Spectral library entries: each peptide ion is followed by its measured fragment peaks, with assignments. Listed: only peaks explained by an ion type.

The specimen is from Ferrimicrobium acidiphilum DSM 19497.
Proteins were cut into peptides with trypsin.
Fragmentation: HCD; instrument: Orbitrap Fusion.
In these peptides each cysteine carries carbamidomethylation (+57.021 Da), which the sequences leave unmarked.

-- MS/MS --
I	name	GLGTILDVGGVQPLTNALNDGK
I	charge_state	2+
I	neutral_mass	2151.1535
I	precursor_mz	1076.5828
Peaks
204.135 -- 79 y2+,
311.173 -- 124 b4-H2O+,
329.184 -- 69 b4+,
424.259 -- 188 b5-H2O+,
433.205 -- 89 y4+,
442.272 -- 85 b5+,
537.337 -- 84 b6-H2O+,
546.296 -- 74 y5+,
617.325 -- 92 y6+,
731.370 -- 155 y7+,
751.441 -- 129 b8-H2O+,
769.453 -- 82 b8+,
832.422 -- 193 y8+,
1025.524 -- 100 y10-NH3+,
1042.556 -- 858 y10+,
1092.599 -- 78 b12-H2O+,
1110.630 -- 76 b12+,
1152.609 -- 88 y11-H2O+,
1153.591 -- 339 y11-NH3+,
1170.623 -- 255 y11+,
1269.682 -- 77 y12+,
1326.700 -- 308 y13+,
1366.706 -- 81 y14-NH3+,
1383.724 -- 1000 y14+,
1482.793 -- 223 y15+,
1597.821 -- 387 y16+,
1710.912 -- 277 y17+
Conf.: 99%

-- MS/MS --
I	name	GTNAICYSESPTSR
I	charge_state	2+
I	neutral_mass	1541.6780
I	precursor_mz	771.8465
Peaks
255.108 -- 33 b3-H2O+,
273.119 -- 73 b3+,
299.173 -- 27 int NAI,
316.161 -- 81 a4+,
326.147 -- 34 b4-H2O+,
327.132 -- 23 b4-NH3+,
344.156 -- 249 b4+,
429.243 -- 42 a5+,
457.244 -- 33 b5+,
460.253 -- 97 y4+,
547.283 -- 118 y5+,
676.327 -- 73 y6+,
763.357 -- 249 y7+,
926.422 -- 351 y8+,
1086.452 -- 1000 y9+,
1199.536 -- 330 y10+,
1270.570 -- 100 y11+
Conf.: 99%